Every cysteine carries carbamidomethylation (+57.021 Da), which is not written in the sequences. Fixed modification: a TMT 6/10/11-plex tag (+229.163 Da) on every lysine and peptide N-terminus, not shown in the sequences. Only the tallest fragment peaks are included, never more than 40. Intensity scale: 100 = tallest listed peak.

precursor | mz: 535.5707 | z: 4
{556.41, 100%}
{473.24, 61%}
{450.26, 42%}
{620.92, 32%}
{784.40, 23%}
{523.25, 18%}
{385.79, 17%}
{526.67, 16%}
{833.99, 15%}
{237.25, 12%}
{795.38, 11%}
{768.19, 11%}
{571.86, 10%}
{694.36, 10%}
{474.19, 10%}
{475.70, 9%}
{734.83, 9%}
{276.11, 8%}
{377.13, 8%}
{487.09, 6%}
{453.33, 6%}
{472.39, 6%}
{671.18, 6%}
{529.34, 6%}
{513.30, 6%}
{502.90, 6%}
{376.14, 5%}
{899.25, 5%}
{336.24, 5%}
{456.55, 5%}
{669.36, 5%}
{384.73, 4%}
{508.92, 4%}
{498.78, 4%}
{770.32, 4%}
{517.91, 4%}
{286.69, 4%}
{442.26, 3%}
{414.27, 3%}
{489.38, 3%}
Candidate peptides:
1) ITVQVEPVCGVGVVPK	secure
Mods: only the fixed ones
Monoisotopic mass: 2138.2539 Da
Precursor mass error: -0.1 ppm
Backbone bonds with an ion: 7 of 15
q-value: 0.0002
Protein match: Phosphatidylinositol 4-phosphate 5-kinase type-1 gamma (Pip5k1c, O70161)
Labelled peaks: 376.14: y_1+, 473.24: y_2+, 237.25: y_2++, 286.69: y_3++, 414.27: y_6++, 523.25: y_8++, 620.92: y_10++, 770.32: b_5+, 385.79: b_5++, 450.26: b_6++, 784.40: b_13++, 833.99: b_14++, 734.83: y_12++ or b_12++, 474.19: y_2+ iso1

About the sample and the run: This sample is of Mus musculus origin. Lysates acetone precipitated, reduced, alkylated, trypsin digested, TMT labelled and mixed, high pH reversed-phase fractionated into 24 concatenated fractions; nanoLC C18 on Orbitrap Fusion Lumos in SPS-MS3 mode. Digestion protease: trypsin. The spectra were recorded with CID fragmentation. The fragment scans are low resolution (about ±0.5 m/z).